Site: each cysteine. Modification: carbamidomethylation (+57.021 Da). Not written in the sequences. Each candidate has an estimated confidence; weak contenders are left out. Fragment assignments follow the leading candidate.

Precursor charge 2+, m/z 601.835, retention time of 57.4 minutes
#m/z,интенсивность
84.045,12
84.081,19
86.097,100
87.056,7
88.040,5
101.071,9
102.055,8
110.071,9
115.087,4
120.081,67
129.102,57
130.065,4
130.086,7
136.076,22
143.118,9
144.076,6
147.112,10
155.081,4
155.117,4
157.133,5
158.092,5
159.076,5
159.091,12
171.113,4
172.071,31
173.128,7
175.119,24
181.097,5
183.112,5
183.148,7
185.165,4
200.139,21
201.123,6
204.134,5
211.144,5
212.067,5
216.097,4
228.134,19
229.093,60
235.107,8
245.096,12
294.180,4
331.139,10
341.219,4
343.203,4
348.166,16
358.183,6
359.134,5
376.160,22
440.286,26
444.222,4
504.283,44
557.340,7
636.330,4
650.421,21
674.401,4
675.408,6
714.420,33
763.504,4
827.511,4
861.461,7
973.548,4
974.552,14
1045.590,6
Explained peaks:
| m/z | ion |
|---|---|
| 147.11 | y1 |
| 504.28 | y4 |
| 714.42 | y6 |
| 827.51 | y7 |
| 172.07 | b2 |
| 229.09 | b3 |
| 376.16 | b4 |
| 129.10 | y1-H2O |
| 130.09 | y1-NH3 |
| 440.29 | y4-CH4SO |
| 650.42 | y6-CH4SO |
| 763.50 | y7-CH4SO |
| 212.07 | b3-NH3 |
| 359.13 | b4-NH3 |
| 87.06 | a1 |
| 144.08 | a2 |
| 348.17 | a4 |
| 183.15 | internal-IP-CO |
| 211.14 | internal-IP |
| 245.10 | internal-PM(ox) |
| 84.08 | imm. K-NH3 |
| 86.10 | imm. L/I |
| 120.08 | imm. F |
Proposed peptide: NGGFIPLPM(ox)IK
Confidence: 99%
Alternatives: none in contention
PTMs: oxidation on M9
Monoisotopic mass: 1201.6529 Da
Matched intensity: 65%
Cleavages seen: 6 of 10
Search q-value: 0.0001
From protein: UDP-Glucose-Pyrophosphorylase/Phosphoglucomutase (UGP/PGM, B7GE51)
Position in protein: 302-312
Organism: Phaeodactylum tricornutum

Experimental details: The analysed material came from Phaeodactylum tricornutum. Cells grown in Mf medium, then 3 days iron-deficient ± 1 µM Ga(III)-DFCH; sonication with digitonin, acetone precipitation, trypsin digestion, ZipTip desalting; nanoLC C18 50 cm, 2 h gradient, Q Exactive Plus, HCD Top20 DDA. The sample: material: cells. enzyme=trypsin. Data were collected on Q Exactive Plus.